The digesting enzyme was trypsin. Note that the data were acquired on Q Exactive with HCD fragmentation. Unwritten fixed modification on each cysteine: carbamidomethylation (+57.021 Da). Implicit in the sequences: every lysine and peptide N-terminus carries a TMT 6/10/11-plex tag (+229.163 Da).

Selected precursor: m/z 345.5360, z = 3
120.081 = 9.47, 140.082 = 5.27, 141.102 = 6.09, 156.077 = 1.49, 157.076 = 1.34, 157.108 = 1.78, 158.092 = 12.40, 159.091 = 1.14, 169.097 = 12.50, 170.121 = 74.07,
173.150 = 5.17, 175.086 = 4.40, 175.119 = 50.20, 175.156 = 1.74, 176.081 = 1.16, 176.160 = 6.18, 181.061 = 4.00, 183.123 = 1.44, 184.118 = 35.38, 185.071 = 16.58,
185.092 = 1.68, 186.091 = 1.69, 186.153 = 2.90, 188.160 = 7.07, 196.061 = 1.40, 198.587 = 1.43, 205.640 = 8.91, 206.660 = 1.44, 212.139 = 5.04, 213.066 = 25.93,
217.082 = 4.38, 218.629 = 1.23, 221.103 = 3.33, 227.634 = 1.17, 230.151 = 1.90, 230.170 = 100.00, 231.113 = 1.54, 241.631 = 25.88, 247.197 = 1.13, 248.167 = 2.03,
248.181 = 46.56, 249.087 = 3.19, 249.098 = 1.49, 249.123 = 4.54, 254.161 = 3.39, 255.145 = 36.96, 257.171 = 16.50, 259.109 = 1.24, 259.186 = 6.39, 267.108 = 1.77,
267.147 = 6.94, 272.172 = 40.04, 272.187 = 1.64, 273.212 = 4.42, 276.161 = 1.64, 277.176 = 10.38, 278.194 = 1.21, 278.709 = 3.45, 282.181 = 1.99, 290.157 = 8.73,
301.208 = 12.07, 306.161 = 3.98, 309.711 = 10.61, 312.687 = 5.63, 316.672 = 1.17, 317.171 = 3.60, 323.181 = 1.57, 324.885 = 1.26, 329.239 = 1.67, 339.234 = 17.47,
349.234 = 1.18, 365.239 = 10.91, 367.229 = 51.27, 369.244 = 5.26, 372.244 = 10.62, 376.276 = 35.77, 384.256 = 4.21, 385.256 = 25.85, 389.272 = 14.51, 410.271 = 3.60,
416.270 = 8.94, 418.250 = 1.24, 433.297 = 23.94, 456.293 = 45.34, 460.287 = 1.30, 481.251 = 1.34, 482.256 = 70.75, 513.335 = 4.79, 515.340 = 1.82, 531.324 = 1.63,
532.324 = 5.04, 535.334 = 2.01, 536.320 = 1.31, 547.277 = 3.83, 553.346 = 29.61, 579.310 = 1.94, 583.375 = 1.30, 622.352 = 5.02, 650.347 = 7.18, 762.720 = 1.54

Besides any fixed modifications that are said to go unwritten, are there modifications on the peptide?
No modification to report.

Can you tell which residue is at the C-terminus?
It is arginine (R).

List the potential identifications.
* HDPALPR: 0.99

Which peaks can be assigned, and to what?
175.119 → y1 +R
272.172 → y2 +P
385.256 → y3 +L
456.293 → y4 +A
553.346 → y5 +P
277.176 → y5++
367.229 → b1 +H
184.118 → b1++
482.256 → b2 +D
241.631 → b2++
579.310 → b3 +P
290.157 → b3++
650.347 → b4 +A
157.108 → y1-H2O
158.092 → y1-NH3
254.161 → y2-H2O
255.145 → y2-NH3
536.320 → y5-NH3
316.672 → b4-H2O++
339.234 → a1
622.352 → a4
141.102 → internal PA-CO
169.097 → internal PA
282.181 → internal PAL
230.170 → cleaved tag

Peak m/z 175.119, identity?
m/z 175.119 is labelled y1, which refers to the last residue (R), charge 1+.

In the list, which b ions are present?
b1, b2, b3 and b4.

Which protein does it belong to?
Nucleoporin NUP188 (NUP188, Q5SRE5), residues 863 to 869.

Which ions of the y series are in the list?
y1, y2, y3, y4 and y5.